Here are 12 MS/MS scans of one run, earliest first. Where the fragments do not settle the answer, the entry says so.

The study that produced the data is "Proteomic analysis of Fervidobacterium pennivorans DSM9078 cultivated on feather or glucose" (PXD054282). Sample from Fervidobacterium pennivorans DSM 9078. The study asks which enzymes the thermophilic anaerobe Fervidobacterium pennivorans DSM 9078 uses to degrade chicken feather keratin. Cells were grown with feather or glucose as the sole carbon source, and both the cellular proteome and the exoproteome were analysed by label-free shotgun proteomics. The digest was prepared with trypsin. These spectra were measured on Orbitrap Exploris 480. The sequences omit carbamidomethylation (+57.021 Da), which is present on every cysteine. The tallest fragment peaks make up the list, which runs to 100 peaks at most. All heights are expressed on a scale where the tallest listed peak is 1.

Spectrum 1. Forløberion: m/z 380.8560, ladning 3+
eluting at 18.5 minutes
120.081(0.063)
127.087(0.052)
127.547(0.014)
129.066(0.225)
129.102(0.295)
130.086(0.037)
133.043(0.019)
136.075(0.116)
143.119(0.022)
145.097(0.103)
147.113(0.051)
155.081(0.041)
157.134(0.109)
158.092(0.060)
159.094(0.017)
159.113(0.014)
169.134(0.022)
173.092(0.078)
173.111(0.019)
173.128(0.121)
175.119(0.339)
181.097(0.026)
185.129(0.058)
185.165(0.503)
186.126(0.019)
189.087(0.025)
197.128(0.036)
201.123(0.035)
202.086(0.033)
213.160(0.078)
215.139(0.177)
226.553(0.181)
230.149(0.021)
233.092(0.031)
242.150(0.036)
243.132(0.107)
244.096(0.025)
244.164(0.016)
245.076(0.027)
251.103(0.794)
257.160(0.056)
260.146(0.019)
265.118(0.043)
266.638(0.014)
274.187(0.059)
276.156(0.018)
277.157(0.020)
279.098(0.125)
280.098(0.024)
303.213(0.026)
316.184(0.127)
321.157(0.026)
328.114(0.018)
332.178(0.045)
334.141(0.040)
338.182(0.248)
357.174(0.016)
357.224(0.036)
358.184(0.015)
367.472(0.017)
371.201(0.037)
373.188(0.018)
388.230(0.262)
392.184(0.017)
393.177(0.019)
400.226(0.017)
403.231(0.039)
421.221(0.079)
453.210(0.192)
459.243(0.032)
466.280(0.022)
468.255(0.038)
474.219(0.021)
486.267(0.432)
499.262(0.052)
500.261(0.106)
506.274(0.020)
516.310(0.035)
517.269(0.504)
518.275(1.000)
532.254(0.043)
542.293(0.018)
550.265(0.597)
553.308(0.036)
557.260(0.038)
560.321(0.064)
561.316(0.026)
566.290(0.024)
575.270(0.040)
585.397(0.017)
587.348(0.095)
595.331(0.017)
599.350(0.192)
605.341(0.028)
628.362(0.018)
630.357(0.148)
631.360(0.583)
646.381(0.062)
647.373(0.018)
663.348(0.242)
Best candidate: TKEDTIDYR (likely, 80%)
Peak annotations: 175.119 [y(1)] | 338.182 [y(2)] | 453.210 [y(3)] | 136.075 [imm. Y] | 158.092 [y(1)-NH3] | 575.270 [b(5)] | 557.260 [b(5)-H2O] | 321.157 [y(2)-NH3] | 566.290 [y(4)] | 474.219 [b(4)] | 230.149 [b(2)] | 159.094 [y(1)-NH3 isotope]

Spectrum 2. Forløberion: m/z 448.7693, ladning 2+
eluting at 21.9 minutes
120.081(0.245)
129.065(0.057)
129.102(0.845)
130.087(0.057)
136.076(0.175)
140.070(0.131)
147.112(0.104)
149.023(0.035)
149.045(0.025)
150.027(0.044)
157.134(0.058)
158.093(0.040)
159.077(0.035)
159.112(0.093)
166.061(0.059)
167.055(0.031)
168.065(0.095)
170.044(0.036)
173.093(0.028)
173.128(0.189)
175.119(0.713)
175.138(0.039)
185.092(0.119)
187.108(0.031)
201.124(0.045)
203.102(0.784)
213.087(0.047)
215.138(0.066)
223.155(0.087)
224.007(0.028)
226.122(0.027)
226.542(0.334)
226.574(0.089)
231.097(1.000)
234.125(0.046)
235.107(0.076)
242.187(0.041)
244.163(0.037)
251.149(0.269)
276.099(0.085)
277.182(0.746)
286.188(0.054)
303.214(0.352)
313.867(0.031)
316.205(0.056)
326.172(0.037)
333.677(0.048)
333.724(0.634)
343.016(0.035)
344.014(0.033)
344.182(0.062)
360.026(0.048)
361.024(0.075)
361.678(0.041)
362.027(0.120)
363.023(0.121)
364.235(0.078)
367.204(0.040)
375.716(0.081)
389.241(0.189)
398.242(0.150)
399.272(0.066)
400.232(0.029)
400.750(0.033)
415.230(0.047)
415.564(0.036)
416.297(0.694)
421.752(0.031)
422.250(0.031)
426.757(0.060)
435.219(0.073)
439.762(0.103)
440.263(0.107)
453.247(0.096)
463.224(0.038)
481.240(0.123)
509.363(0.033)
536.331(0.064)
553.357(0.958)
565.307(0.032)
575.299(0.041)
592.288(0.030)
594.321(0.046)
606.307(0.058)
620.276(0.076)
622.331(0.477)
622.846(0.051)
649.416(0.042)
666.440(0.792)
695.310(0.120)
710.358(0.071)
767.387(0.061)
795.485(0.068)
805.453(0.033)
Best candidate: none found

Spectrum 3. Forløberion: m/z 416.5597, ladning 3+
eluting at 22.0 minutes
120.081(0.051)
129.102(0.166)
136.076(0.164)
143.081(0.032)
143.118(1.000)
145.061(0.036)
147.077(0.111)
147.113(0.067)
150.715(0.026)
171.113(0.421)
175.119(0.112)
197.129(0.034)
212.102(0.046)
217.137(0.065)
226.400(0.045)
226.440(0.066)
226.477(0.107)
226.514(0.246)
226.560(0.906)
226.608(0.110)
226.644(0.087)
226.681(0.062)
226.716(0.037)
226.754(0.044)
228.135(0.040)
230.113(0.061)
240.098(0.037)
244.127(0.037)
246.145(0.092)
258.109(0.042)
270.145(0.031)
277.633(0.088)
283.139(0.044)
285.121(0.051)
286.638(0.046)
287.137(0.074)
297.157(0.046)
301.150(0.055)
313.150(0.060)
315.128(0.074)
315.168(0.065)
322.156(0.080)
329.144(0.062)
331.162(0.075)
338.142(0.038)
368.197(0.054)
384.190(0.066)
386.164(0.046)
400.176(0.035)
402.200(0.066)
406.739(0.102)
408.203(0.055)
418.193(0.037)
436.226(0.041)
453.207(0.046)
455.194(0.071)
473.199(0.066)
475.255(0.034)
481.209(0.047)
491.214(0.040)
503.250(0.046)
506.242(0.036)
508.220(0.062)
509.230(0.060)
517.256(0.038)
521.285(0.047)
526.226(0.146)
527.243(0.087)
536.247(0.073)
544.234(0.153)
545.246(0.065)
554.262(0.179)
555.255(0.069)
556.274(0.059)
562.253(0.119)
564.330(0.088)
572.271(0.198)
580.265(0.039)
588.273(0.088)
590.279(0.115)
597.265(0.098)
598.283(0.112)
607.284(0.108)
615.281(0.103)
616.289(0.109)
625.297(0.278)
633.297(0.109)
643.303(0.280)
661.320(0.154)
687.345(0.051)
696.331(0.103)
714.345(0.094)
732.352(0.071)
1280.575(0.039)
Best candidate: unidentified

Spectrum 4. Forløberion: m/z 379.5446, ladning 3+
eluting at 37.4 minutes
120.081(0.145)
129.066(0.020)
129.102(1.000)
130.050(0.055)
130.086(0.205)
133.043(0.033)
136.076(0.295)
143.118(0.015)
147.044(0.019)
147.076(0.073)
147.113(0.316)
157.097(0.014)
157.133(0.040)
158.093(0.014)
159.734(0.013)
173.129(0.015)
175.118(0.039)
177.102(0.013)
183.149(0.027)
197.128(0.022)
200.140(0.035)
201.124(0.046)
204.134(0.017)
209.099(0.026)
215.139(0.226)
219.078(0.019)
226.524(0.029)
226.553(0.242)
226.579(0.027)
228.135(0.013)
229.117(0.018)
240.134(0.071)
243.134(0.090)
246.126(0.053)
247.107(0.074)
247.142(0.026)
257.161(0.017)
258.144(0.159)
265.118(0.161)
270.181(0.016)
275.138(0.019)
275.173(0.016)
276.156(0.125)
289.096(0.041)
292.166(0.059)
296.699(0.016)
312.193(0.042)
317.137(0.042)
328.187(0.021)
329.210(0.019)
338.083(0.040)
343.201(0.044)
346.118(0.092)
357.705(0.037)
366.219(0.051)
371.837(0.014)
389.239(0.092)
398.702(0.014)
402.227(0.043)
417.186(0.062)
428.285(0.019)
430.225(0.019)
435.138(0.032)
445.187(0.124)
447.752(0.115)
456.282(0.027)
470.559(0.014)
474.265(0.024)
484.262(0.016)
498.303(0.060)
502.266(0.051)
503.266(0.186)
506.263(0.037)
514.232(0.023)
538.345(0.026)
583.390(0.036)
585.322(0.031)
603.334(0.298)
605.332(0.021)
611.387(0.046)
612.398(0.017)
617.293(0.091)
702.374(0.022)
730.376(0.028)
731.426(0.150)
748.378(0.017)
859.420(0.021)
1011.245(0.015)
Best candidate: LEYKVDIEK (very likely, 95%)
Bonds covered: 6 of 8
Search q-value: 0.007
Protein match: Protein translocase subunit SecD (secD, H9UE72)
Stretches of unproven order: L1-E2, V5-D6
Peak annotations: 129.102 [y(1)-H2O] | 147.113 [y(1)] | 603.334 [y(5)] | 136.076 [imm. Y] | 215.139 [a(2)] | 130.086 [y(1)-NH3] | 503.266 [y(8)-H2O++] | 258.144 [y(2)-H2O] | 731.426 [y(6)] | 276.156 [y(2)] | 447.752 [y(7)++] | 389.239 [y(3)] | 243.134 [b(2)] | 366.219 [y(6)++] | 506.263 [int YKVD] | 357.705 [y(6)-NH3++] | 585.322 [y(5)-H2O] | 730.376 [b(6)-H2O] | 456.282 [int KVDI] | 328.187 [int VDI]

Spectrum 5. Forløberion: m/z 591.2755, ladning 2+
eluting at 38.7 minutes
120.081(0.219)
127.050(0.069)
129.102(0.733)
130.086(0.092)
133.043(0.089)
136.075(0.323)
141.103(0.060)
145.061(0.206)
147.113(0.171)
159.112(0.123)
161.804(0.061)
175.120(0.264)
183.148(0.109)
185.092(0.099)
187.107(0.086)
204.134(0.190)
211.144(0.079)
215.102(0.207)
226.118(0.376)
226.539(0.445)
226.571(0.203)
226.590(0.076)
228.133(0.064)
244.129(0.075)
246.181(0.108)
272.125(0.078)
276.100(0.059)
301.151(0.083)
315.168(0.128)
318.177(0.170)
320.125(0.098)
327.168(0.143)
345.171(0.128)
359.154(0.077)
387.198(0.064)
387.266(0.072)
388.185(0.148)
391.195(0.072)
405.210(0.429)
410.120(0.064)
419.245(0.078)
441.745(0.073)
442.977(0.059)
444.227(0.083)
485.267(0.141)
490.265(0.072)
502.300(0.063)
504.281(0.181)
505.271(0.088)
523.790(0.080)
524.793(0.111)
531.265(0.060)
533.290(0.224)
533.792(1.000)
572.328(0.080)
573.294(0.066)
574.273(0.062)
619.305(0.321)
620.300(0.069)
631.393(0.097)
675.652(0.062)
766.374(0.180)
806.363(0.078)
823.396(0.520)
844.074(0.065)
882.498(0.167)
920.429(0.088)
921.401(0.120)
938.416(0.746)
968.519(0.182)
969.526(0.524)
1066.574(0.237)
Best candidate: not identified

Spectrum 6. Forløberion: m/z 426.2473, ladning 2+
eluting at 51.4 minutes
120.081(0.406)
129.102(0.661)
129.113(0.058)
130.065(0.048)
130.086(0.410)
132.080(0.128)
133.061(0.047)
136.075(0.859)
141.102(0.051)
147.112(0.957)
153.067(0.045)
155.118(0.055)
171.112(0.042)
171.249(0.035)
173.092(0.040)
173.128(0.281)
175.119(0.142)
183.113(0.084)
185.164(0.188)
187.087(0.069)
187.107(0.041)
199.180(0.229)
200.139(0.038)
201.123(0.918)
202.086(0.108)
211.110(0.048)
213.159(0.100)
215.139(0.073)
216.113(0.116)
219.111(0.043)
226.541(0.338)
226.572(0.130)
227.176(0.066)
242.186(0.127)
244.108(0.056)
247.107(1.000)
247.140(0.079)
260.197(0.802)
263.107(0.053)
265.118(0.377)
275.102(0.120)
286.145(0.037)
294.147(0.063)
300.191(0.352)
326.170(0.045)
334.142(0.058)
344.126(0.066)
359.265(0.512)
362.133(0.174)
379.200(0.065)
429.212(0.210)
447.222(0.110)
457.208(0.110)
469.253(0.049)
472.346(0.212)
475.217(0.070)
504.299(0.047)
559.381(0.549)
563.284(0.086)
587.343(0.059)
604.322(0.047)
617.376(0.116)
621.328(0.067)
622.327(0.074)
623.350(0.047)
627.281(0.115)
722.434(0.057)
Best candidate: EYSLVLK (near certain, 98%)
Bonds covered: 5 of 6
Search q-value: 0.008
Protein match: ABC-type maltose transport systems, permease component (Ferpe_0982, H9UC49)
Stretches of unproven order: E1-Y2
Peak annotations: 147.112 [y(1)] | 136.075 [imm. Y] | 260.197 [y(2)] | 129.102 [y(1)-H2O] | 559.381 [y(5)] | 359.265 [y(3)] | 130.086 [y(1)-NH3] | 265.118 [a(2)] | 300.191 [int SLV] | 472.346 [y(4)] | 362.133 [b(3)-H2O] | 242.186 [y(2)-H2O] | 275.102 [b(2)-H2O] | 475.217 [b(4)-H2O]

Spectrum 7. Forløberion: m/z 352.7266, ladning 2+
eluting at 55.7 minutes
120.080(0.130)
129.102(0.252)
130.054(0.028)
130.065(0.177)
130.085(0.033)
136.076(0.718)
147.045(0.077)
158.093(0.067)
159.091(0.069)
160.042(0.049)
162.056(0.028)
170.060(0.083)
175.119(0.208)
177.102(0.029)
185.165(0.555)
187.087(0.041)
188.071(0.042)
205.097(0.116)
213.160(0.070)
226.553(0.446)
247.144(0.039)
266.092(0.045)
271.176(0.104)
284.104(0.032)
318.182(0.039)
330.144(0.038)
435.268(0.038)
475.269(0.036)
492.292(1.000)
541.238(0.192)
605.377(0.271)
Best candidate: unidentified

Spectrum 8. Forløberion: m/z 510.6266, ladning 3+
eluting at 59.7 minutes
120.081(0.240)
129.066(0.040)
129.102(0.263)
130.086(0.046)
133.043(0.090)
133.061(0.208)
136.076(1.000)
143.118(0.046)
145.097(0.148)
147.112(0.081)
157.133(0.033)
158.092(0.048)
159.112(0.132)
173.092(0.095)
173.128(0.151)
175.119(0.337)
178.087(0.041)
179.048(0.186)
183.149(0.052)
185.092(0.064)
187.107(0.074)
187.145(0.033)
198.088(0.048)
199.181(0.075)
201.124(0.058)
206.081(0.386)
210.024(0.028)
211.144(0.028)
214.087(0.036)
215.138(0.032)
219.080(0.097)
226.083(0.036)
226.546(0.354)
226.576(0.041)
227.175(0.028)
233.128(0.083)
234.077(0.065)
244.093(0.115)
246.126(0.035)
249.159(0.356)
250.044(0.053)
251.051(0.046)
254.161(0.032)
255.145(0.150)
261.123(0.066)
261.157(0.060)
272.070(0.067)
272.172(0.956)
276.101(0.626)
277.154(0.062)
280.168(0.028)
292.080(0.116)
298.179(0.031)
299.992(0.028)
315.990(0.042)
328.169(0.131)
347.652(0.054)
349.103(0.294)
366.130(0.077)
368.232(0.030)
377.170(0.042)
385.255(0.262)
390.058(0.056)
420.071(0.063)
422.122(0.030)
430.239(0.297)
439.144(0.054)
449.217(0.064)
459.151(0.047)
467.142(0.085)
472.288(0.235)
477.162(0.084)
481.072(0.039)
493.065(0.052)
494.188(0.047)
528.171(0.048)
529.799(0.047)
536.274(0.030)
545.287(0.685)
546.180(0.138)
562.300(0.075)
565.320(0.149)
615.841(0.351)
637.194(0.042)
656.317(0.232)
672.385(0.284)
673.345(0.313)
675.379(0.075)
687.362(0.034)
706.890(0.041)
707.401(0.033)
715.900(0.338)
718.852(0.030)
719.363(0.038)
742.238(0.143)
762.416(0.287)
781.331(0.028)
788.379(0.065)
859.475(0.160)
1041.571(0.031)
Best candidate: VSITADSGRLELIR (near certain, 98%)
Bonds covered: 7 of 13
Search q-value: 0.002
Protein match: tRNA threonylcarbamoyladenosine biosynthesis protein TsaE (Ferpe_0207, H9UA15)
Stretches of unproven order: S7-I13
Peak annotations: 615.841 [y(11)++] | 715.900 [y(13)++] | 175.119 [y(1)] | 672.385 [y(12)++] | 472.288 [y(8)++] | 565.320 [y(10)++] | 159.112 [a(2)] | 187.107 [b(2)] | 158.092 [y(1)-NH3] | 529.799 [y(9)++] | 706.890 [y(13)-H2O++] | 1041.571 [y(9)-NH3]

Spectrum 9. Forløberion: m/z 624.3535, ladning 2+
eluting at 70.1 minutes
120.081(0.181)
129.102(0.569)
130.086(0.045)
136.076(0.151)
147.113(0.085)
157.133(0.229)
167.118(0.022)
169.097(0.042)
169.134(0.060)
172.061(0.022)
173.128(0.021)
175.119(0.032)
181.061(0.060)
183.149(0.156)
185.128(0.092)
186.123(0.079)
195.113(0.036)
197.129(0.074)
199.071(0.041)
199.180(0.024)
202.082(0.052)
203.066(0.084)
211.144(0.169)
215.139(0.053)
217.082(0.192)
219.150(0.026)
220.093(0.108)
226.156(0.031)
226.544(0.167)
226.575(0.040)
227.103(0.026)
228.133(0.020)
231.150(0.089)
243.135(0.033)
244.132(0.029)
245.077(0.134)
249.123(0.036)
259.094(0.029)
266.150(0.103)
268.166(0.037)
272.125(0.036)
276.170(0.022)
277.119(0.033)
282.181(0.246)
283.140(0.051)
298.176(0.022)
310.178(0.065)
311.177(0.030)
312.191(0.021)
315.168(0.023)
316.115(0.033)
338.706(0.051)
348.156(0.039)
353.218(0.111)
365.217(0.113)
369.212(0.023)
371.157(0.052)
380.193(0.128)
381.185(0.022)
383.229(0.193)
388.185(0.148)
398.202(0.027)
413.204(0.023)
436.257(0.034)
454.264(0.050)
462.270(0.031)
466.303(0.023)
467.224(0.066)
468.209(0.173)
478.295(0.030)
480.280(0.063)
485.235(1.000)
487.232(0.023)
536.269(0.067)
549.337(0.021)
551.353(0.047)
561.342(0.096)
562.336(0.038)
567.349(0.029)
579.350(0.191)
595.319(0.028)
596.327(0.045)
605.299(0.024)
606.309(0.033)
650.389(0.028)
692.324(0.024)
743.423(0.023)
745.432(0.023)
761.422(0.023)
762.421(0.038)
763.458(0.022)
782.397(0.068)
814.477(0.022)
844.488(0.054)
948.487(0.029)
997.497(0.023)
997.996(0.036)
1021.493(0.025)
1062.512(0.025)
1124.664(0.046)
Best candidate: none found

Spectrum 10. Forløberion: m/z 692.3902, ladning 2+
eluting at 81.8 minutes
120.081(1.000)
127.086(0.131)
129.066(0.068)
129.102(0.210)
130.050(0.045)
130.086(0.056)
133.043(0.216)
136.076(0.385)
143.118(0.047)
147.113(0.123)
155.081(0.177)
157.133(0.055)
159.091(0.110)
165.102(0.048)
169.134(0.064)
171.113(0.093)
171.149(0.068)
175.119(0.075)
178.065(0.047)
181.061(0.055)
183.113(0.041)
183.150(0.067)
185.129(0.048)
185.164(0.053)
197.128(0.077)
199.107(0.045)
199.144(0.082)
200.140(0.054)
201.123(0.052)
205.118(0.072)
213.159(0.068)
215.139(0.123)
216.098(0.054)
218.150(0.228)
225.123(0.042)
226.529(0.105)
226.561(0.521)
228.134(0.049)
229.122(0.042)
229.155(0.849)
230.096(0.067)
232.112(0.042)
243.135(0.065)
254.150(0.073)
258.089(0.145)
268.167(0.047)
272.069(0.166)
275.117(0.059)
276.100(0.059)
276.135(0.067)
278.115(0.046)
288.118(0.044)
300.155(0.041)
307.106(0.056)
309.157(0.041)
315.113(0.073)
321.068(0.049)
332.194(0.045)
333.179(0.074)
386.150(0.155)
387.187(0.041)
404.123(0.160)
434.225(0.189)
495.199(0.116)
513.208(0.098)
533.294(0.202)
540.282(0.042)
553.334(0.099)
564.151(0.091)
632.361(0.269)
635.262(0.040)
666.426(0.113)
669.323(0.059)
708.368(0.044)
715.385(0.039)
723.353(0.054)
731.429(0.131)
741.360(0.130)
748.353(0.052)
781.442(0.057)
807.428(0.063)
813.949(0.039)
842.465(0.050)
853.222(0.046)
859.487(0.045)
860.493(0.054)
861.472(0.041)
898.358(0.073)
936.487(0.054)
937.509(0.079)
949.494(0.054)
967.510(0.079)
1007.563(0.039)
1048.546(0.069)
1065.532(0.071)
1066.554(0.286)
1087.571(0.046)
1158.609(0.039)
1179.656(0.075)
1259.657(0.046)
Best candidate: none found

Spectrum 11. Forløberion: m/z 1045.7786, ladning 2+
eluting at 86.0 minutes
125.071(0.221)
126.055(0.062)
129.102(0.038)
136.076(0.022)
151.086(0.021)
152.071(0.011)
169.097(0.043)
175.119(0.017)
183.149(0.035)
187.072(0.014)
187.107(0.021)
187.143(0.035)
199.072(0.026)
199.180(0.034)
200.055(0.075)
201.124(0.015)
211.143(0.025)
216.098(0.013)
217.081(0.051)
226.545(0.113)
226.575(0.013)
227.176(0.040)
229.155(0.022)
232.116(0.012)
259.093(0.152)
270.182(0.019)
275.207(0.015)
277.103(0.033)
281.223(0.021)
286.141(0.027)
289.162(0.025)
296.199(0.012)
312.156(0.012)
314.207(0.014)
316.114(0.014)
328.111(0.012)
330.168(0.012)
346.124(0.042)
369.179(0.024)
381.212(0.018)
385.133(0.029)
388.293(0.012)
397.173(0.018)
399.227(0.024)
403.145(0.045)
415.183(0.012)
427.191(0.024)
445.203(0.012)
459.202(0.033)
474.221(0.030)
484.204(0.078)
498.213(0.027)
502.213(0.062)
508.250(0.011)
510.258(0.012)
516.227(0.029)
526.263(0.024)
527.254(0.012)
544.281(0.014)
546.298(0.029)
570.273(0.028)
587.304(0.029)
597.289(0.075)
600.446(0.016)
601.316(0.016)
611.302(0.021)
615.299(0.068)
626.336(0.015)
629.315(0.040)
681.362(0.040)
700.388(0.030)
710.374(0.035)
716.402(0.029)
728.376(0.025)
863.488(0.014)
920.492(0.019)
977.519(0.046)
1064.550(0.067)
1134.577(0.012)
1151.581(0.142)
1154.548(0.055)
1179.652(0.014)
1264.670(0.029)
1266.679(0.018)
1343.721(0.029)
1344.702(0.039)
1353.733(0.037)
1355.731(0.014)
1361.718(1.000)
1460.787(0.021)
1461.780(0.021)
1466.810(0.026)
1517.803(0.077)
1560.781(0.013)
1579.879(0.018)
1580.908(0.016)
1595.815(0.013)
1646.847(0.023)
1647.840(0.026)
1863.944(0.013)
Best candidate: no confident match

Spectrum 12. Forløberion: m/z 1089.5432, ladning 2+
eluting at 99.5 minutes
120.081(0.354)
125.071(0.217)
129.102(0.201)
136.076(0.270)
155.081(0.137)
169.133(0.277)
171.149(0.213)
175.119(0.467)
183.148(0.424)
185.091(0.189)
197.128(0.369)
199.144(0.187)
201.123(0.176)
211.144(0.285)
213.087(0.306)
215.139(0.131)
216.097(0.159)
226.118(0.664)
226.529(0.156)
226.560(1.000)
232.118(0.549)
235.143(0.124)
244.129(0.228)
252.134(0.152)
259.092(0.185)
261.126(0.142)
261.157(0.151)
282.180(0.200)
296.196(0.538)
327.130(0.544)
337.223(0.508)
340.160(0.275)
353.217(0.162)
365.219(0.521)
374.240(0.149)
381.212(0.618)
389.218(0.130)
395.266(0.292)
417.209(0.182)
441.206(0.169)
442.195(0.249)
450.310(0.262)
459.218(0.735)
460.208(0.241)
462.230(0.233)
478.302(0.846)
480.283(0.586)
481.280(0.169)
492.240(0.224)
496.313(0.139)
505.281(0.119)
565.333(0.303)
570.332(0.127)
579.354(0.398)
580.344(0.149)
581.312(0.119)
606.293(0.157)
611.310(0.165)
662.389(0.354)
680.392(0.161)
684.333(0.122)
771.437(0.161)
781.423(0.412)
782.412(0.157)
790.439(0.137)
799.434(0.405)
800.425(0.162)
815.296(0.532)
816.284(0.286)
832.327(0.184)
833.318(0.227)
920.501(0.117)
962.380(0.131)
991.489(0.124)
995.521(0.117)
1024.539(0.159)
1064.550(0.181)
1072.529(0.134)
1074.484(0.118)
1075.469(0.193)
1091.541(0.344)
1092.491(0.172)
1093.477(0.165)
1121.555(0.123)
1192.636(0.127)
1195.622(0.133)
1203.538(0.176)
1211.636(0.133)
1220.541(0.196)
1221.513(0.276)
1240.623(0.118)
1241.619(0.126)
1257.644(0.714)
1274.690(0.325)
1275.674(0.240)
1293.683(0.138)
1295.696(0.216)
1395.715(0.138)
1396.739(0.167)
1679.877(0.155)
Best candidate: no peptide assigned